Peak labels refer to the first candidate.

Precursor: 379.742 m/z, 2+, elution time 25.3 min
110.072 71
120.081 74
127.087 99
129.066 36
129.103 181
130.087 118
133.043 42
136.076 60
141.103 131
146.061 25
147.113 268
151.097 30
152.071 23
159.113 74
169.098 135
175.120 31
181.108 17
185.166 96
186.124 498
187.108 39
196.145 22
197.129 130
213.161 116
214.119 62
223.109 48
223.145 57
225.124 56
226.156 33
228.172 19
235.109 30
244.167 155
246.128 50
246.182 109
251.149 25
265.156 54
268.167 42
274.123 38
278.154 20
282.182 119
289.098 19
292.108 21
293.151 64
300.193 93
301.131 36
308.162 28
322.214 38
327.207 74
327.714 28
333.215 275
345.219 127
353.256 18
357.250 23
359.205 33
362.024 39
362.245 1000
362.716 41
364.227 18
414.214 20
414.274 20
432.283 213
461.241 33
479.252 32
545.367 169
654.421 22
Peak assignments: {"y1-H2O": 129.103, "y1-NH3": 130.087, "y1": 147.113, "a2": 186.124, "b2": 214.119, "y2-H2O": 228.172, "y2": 246.182, "LVS-H2O internal": 282.182, "LVS internal": 300.193, "b3": 327.207, "y3": 333.215, "y4-H2O": 414.274, "y4": 432.283, "y5": 545.367}
Call: NVLVSVK
Confidence: 99%
Modifications: none; Monoisotopic mass: 757.4698 Da; Cleavages seen: 5 of 6; Protein match: Ciz1 zinc finger protein, isoform A (Ciz1, Q9VT61); Taxon: Drosophila melanogaster; Order taken from the database: N1-V2

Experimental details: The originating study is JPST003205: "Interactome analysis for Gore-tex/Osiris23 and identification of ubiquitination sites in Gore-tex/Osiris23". Origin (species): Drosophila melanogaster. The study asks how the ER protein Gore-tex/Osiris23 (Gox) drives nanopore formation in Drosophila olfactory hair cuticle through ER-phagy and endocytosis. Affinity purification mass spectrometry of tagged Gox expressed in S2 cells was used to find interacting proteins, and a PTM analysis mapped Gox ubiquitination sites. Conditions of this sample: strain: Schneider 2 (S2) cells; material: cultured cells; medium: Sf-900II serum-free medium. Digestion of the proteins employed trypsin.